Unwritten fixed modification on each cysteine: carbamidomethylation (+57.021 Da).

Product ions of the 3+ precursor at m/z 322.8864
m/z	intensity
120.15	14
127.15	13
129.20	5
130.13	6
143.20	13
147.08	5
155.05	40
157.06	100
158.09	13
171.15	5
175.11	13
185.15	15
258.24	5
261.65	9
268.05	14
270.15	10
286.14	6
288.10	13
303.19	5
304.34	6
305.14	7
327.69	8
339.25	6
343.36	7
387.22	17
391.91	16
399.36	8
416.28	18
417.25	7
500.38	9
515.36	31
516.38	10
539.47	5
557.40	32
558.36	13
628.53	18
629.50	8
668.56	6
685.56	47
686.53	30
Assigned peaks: {"y1-H2O": 129.20, "y1-NH3": 130.13, "y1": 147.08, "a2": 157.06, "b2": 185.15, "y4++": 258.24, "y7+++": 261.65, "y2-NH3": 286.14, "y2": 303.19, "b4": 339.25, "y6++": 343.36, "y7++": 391.91, "y3-NH3": 399.36, "y3": 416.28, "y3 isotope": 417.25, "y4": 515.36, "y4 isotope": 516.38, "y5": 628.53, "y5 isotope": 629.50, "y6": 685.56}
Plausible peptides:
1. AIPGLVLRK (prob. 0.99)
Modifications: none
Elemental formula: C45H83N13O10
Calculated monoisotopic mass: 965.6386 Da
Precursor error: -1.3 ppm
Explained intensity: 54%
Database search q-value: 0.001
Measured neutral mass: 965.637 Da
Stretches of unproven order: A1-I2

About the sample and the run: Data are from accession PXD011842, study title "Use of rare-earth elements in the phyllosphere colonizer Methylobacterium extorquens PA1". Derived from Methylorubrum extorquens PA1. Sample conditions: strain: PA1; material: bacterial cells. Digestion enzyme: trypsin. Mass spectrometer: Orbitrap Fusion. Fragmentation method: HCD. Expect fragment mass errors of up to 0.5 m/z.